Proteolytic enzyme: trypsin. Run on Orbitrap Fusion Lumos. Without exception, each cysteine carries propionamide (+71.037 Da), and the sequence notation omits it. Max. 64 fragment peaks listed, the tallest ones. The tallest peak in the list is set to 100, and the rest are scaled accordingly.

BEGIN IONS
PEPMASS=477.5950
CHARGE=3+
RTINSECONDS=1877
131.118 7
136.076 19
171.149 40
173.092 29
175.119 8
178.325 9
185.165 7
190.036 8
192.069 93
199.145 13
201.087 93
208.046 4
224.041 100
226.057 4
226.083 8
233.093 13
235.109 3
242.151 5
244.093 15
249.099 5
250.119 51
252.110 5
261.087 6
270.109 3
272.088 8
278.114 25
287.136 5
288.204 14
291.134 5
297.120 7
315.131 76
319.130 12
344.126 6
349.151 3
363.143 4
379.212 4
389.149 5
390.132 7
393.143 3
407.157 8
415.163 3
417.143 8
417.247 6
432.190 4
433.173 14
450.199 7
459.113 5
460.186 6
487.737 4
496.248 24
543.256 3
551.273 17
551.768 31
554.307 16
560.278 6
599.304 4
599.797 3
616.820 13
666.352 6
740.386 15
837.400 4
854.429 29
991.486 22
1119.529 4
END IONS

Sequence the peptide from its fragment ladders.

Precursor neutral mass is 1429.763 Da (m/z 477.5950, charge state 3+).

From the C-terminus, the y series, with water plus one proton (19.018) as its origin:
y1 175.119: +156.101 = R
y2 288.204: +113.085 = L/I
y3 417.247: +129.043 = E
y4 554.307: +137.060 = H
y5 740.386: +186.079 = W
y6 854.429: +114.043 = N
y7 991.486: +137.057 = H
Last y ion to whole peptide (MH+): 439.28 = an unread stretch

From these steps alone: (439.28 Da)HNWHELR. Leu and Ile weigh the same, so both are written L.

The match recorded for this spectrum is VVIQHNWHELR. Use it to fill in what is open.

Gap 439.28 -> VVIQ (439.279)
Its calculated mass is 1429.758 Da, and the precursor gives 1429.763.

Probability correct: 0.99
Marked peaks: a2 (171.149); y1 (175.119); b2 (199.145); y2 (288.204); int. IQH (379.212); y3 (417.247); y7-NH3++ (487.737); y7++ (496.248); y8-H2O++ (551.273); y8-NH3++ (551.768); y4 (554.307); y8++ (560.278); y9++ (616.820); y10++ (666.352); y5 (740.386); y6-NH3 (837.400); y6 (854.429); y7 (991.486)